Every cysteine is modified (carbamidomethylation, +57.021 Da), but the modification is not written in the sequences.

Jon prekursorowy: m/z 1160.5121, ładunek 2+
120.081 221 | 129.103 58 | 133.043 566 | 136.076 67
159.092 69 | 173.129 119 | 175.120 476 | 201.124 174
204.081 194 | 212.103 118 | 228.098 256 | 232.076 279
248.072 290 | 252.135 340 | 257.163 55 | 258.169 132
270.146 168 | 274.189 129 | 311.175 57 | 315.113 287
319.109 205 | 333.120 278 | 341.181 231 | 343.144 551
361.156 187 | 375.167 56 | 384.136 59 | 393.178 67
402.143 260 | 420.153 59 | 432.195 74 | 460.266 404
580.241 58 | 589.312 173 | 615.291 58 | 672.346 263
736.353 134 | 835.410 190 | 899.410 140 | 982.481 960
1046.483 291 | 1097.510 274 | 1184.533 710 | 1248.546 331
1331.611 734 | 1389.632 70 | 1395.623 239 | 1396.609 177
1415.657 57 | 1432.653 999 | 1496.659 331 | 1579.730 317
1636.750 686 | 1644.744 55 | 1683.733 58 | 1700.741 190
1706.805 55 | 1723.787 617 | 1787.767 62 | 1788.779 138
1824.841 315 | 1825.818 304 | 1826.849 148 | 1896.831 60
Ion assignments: 120.081 [Imm-F]; 133.043 [Imm-C(cam)]; 136.076 [Imm-Y]; 159.092 [Imm-W]; 173.129 [a2]; 175.120 [y1]; 201.124 [b2]; 257.163 [y2-NH3]; 274.189 [y2]; 319.109 [int. SCA]; 343.144 [b3-H2O]; 361.156 [b3]; 393.178 [int. TSGF]; 432.195 [b4]; 460.266 [y3]; 589.312 [y4]; 672.346 [y5-CH4SO]; 736.353 [y5]; 835.410 [y6-CH4SO]; 899.410 [y6]; 982.481 [y7-CH4SO]; 1046.483 [y7]; 1097.510 [y8-CH4SO]; 1248.546 [y9]; 1331.611 [y10-CH4SO]; 1395.623 [y10]; 1432.653 [y11-CH4SO]; 1496.659 [y11]; 1579.730 [y12-CH4SO]; 1636.750 [y13-CH4SO]; 1683.733 [y13-NH3]; 1700.741 [y13]; 1723.787 [y14-CH4SO]; 1787.767 [y14]; 1824.841 [y15-CH4SO]
Hits:
1) LSCATSGFTFSDFYM(ox)EWVR [high]
PTMs: oxidation on M15; Molecular formula: C105H146N24O32S2; Theoretical neutral mass: 2318.9976 Da; Error: +5.2 ppm; Explained intensity: 68%; Backbone bonds with an ion: 15 of 18; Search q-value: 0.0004; Residues the ladder does not order: L1-S2, G7-F8, S11-D12

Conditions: enzyme=trypsin. How were the spectra acquired? On Orbitrap Fusion Lumos, using HCD.